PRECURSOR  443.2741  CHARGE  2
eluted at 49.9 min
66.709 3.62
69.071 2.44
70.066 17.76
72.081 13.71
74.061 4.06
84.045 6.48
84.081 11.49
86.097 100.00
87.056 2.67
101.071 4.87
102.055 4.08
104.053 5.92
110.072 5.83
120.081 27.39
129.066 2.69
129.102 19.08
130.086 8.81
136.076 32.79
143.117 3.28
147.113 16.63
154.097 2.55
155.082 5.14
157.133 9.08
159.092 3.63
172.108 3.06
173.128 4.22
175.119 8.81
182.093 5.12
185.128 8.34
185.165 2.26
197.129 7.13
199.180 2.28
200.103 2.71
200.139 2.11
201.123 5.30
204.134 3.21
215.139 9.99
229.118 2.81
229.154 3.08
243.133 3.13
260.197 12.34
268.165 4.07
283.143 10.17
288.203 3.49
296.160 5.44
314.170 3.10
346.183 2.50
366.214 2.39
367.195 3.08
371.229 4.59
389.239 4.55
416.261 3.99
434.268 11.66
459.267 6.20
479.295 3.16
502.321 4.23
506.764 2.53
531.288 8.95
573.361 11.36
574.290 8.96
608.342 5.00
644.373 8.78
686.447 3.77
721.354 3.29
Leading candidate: QAIAIELK
P(correct): 99%
Mods: none | Chemical formula: C40H72N10O12 | Monoisotopic mass: 884.5331 Da | Intensity explained: 55% | Bond coverage: 6 of 7 | From protein: Ankyrin repeat protein 1 (GL50803_0011165, A8B823) | Position in protein: 733-740 | Organism: Giardia intestinalis | Measured neutral mass: 884.534 Da
Fragment ions:
84.045 imm. E-H2O
84.081 imm. K-NH3
86.097 imm. L/I
101.071 a1
102.055 imm. E
129.102 y1-H2O
130.086 y1-NH3
147.113 y1
157.133 int(AI-CO)
172.108 a2
182.093 b2-H2O
185.128 int(AI)
200.103 b2
215.139 int(IE-CO)
243.133 int(IE)
260.197 y2
296.160 b3-NH3
314.170 int(AIE)
366.214 b4-H2O
367.195 b4-NH3
371.229 y3-H2O
389.239 y3
434.268 precursor-H2O++
479.295 b5-H2O
502.321 y4
573.361 y5
608.342 b6-H2O
686.447 y6

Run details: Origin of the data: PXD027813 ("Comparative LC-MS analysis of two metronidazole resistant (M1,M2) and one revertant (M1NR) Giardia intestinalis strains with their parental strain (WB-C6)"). Taxon: Giardia lamblia ATCC 50803. Experimental condition: material: trophozoite cells; medium: TYI-S-33; strain: WB-C6; genotype: parental, metronidazole sensitive. Proteins were cut into peptides with trypsin. Acquisition: HCD on Q Exactive Plus.